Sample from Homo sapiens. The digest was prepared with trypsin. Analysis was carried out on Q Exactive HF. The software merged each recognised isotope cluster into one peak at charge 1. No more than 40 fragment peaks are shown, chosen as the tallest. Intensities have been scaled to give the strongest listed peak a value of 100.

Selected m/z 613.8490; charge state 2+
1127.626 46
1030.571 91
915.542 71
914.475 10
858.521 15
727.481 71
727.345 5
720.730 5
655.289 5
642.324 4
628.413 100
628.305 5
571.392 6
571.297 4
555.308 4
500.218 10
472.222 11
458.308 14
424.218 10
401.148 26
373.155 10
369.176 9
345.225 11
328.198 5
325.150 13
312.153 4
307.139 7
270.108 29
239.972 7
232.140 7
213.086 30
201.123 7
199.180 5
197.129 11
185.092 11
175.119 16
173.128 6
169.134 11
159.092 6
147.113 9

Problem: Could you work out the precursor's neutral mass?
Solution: Mass (neutral) 1225.683 Da, computed as (m/z − 1.00728) × 2.

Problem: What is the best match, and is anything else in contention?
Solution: VPDGMVGLIIGR (confidence 0.99)

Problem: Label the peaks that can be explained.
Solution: 169.134 = a2, 175.119 = y1, 185.092 = internal PD-CO, 197.129 = b2, 213.086 = internal PD, 232.140 = y2, 270.108 = internal PDG, 312.153 = b3, 328.198 = y3-NH3, 345.225 = y3, 369.176 = b4, 401.148 = internal PDGM, 458.308 = y4, 472.222 = a5, 500.218 = b5, 555.308 = y11-H2O++, 571.392 = y5, 628.413 = y6, 727.481 = y7, 858.521 = y8, 915.542 = y9, 1030.571 = y10, 1127.626 = y11